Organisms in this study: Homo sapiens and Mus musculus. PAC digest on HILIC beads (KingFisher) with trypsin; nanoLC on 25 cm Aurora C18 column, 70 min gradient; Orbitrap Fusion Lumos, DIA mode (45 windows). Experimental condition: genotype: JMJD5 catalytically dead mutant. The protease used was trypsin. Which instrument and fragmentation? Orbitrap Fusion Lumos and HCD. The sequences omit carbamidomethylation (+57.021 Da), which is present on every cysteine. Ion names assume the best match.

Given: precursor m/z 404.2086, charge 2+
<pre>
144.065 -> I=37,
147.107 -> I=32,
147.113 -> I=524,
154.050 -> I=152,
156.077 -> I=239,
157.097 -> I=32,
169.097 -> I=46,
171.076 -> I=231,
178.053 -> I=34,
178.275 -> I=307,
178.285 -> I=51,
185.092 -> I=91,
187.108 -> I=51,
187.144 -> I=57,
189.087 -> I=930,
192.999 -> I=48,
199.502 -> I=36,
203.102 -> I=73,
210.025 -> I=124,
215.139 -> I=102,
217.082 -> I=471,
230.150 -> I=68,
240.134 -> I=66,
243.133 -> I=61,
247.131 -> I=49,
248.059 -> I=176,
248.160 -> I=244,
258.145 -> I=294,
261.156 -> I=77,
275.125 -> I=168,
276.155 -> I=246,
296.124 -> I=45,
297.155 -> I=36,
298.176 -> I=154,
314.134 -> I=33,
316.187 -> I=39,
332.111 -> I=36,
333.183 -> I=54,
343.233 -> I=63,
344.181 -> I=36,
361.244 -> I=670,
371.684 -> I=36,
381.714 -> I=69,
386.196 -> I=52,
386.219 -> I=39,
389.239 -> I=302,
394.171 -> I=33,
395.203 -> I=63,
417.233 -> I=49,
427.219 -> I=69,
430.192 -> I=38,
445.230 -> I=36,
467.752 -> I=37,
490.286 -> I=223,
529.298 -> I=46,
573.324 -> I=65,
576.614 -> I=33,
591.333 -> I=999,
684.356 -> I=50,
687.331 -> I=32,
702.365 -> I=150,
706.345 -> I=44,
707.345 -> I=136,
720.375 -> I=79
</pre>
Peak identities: 147.11: y1, 276.16: y2, 389.24: y3, 490.29: y4, 591.33: y5, 720.38: y6, 217.08: b2, 258.15: y2-H2O, 573.32: y5-H2O, 702.37: y6-H2O, 189.09: a2, 395.20: p-H2O++, 185.09: TT-H2O internal, 187.14: TL-CO internal, 203.10: TT internal, 215.14: TL internal, 243.13: LE internal, 298.18: TTL-H2O internal, 316.19: TTL internal, 344.18: TLE internal, 445.23: ETTL internal
Best hit: SETTLEK (almost certain)
Mods: none | Molecular formula: C33H58N8O15 | Calculated monoisotopic mass: 806.4022 Da | Mass error: +0.6 ppm | Matched intensity: 56% | Backbone bonds with an ion: 6 of 6 | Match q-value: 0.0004 | Organism: Homo sapiens